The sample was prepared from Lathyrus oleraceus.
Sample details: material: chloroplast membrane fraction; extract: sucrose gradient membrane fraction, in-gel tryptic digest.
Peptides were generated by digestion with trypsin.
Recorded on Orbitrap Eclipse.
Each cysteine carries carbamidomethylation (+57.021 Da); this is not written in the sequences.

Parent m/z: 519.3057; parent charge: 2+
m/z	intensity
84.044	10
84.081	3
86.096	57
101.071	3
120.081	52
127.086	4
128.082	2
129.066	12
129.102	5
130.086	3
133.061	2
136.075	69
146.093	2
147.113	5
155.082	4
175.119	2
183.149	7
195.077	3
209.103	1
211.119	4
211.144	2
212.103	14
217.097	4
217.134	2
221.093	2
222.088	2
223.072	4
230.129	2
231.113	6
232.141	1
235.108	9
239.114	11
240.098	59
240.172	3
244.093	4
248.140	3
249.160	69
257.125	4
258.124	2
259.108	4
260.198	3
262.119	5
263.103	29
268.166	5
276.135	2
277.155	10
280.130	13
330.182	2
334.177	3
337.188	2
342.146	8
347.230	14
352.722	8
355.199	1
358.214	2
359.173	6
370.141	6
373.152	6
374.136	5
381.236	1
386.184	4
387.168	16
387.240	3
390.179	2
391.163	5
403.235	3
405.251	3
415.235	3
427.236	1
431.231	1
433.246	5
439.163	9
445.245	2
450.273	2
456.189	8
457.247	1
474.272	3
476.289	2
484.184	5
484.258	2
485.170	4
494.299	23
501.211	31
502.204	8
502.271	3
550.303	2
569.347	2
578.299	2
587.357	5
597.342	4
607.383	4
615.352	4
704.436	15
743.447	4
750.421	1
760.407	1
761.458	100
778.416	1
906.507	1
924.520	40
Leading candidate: IYGPIFSLK [0.99]
Matched intensity: 59%
Bond coverage: 8 of 8
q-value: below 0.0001
Neutral mass: 1036.597 Da
Residues the ladder does not order: none
Fragment assignments: 761.458 = y7, 249.160 = a2, 136.075 = immonium Y, 86.096 = immonium L/I, 120.081 = immonium F, 924.520 = y8, 494.299 = y4, 704.436 = y6, 347.230 = y3, 277.155 = b2, 235.108 = internal FS, 352.722 = y6(2+), 183.149 = internal PI-CO, 129.102 = y1-H2O, 268.166 = internal GPI, 147.113 = y1, 607.383 = y5, 217.097 = internal FS-H2O, 127.086 = internal GP-CO, 743.447 = y7-H2O, 155.082 = internal GP, 260.198 = y2, 334.177 = b3, 403.235 = a4, 130.086 = y1-NH3, 84.081 = immonium K-NH3, 415.235 = internal GPIF, 211.144 = internal PI, 445.245 = internal PIFS, 476.289 = y4-H2O, 358.214 = internal PIF, 221.093 = internal YG, 431.231 = b4, 760.407 = b7-H2O, 381.236 = y7(2+), 778.416 = b7, 906.507 = y8-H2O, 750.421 = a7